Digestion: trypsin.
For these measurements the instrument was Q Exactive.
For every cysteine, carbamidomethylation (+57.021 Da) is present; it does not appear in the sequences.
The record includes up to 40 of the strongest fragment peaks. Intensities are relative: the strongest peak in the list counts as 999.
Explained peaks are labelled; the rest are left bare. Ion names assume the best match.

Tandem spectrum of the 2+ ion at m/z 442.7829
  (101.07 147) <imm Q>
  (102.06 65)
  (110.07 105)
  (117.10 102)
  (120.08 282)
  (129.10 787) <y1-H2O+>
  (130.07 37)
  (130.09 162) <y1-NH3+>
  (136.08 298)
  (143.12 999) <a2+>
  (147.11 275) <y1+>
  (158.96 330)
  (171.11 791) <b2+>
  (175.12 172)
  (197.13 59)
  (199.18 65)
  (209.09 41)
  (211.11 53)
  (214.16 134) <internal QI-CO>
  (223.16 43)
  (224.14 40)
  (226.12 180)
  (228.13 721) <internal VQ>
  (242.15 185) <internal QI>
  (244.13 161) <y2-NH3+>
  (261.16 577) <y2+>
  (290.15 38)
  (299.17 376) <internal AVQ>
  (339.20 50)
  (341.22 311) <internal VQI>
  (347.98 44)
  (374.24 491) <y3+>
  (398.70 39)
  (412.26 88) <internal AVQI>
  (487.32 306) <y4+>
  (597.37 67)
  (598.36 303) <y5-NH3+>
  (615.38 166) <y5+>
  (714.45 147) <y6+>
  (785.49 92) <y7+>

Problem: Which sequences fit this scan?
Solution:
1) VAVQILNK [very strong, 99%]